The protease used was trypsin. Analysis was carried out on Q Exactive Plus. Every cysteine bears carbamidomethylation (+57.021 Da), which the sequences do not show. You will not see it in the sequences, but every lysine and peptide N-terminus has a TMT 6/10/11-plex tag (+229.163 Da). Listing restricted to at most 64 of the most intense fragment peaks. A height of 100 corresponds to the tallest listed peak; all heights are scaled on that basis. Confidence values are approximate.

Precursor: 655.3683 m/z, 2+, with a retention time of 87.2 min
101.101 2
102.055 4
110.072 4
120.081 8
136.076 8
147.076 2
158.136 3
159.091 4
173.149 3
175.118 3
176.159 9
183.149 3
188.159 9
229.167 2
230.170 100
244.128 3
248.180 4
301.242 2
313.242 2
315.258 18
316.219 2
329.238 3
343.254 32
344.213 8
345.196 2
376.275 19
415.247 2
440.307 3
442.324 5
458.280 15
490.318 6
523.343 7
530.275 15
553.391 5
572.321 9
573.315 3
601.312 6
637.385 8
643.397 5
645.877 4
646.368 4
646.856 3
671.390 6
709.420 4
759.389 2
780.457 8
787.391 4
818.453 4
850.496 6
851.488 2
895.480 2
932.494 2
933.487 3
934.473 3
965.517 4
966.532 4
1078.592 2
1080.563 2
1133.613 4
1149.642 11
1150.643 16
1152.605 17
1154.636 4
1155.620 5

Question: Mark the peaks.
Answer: immonium F = 120.081; immonium W = 159.091; whole tag = 230.170; a1 = 316.219; b1 = 344.213; y1 = 376.275; b2 = 415.247; y2 = 523.343; b3 = 530.275; a4 = 573.315; b4 = 601.312; prec-H2O^2+ = 646.368; prec-NH3^2+ = 646.856; y3 = 709.420; y4 = 780.457; b5 = 787.391; y5 = 895.480

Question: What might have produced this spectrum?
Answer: NADAWFK - high, 99%

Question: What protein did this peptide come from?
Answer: Protein S100-A8 (A0A9L0R7M6), residues 192 to 198 (not unique: other genes encoding it, 3).

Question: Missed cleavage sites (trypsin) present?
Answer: None.

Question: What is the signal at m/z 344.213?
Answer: The ion at m/z 344.213 is b1, corresponding to the first residue (N), charge 1+.